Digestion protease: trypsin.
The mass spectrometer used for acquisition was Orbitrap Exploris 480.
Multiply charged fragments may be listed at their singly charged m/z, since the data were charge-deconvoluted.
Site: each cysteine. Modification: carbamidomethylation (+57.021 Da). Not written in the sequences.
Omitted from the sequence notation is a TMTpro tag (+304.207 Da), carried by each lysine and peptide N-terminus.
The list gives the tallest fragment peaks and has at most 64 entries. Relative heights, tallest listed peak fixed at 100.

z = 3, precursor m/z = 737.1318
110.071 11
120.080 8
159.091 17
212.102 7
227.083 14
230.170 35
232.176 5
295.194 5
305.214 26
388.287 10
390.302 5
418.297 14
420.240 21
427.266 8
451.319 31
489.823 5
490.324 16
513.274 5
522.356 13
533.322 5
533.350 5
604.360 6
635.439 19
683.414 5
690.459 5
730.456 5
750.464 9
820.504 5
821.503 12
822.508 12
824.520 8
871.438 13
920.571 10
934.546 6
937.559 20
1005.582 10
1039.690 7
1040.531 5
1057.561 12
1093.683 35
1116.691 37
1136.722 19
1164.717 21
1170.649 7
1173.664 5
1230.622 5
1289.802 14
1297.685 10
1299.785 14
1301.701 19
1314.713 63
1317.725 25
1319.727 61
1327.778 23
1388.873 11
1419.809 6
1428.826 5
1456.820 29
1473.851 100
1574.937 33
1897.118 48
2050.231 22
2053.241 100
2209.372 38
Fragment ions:
tag ion: 305.214
b1: 420.240
y1: 451.319
y2: 522.356
b2: 533.322
b3: 604.360
y3: 635.439
b9++: 730.456
y4: 750.464
y5: 821.503
y5 isotope: 822.508
y6: 920.571
b5: 1093.683
y8: 1116.691
b7: 1289.802
b8: 1388.873
b10: 1574.937
p: 2209.372
Matches:
1. DIAGKPVVADLAK, probability 0.99
PTMs: only the fixed ones; Calculated monoisotopic mass: 2208.3663 Da; Backbone bonds with an ion: 10 of 12; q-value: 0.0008; Measured neutral mass: 2208.374 Da; Order not shown by the fragments: G4-K5, P6-V7